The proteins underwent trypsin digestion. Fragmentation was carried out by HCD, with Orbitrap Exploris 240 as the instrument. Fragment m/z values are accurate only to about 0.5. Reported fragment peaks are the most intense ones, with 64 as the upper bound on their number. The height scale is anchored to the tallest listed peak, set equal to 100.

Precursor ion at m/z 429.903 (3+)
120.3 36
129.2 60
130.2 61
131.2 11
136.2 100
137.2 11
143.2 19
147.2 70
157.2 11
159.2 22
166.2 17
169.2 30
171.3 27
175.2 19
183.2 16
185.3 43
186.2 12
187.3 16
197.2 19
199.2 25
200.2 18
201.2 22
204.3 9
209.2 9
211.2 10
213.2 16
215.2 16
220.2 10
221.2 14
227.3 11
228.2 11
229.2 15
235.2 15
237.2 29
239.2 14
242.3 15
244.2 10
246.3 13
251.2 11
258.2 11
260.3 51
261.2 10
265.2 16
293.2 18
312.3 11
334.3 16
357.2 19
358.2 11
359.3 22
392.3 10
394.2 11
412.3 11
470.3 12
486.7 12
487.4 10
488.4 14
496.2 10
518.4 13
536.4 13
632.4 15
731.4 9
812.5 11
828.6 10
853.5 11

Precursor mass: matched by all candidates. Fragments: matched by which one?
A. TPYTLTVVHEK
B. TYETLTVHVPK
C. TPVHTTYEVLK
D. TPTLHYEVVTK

C. The b and y ions that match come to 2 for A, 4 for B, 10 for C and 3 for D.

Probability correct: 0.99
Ion assignments: 129.2 y1-H2O; 136.2 Imm-Y; 147.2 y1; 199.2 b2; 242.3 y2-H2O; 260.3 y2; 359.3 y3; 470.3 y4-H2O; 488.4 y4; 536.4 b5; 853.5 y7